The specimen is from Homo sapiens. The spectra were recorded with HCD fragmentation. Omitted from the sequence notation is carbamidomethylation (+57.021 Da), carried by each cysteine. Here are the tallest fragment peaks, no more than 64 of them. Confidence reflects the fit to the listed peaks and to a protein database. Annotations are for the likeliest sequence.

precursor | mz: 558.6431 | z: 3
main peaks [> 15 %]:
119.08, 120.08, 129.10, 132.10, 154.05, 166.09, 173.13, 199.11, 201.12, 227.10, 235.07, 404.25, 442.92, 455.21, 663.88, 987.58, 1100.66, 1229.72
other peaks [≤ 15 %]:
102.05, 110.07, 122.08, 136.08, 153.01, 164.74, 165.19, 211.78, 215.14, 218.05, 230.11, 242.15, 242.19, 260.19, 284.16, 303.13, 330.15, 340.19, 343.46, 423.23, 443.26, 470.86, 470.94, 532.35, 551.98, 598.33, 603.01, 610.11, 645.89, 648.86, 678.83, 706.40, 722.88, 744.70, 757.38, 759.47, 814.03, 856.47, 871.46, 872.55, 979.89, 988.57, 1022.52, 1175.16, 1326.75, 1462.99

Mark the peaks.
y1 +L 132.10 | y2 +K 260.19 | y4 +GS 404.25 | y7 +NLK 759.47 | y8 +L 872.55 | y9 +D 987.58 | y10 +I 1100.66 | y12 +PE 1326.75 | y12^2 663.88 | y12^3 442.92 | b2 +IS 201.12 | y2-H2O 242.19 | b3-CH4SO 284.16 | b3-H2O 330.15 | a2 173.13 | internal PEI 340.19 | internal PEID 455.21 | E immonium 102.05

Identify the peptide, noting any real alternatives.
ISM[+15.9949]PEIDLNLKGSKL [99%]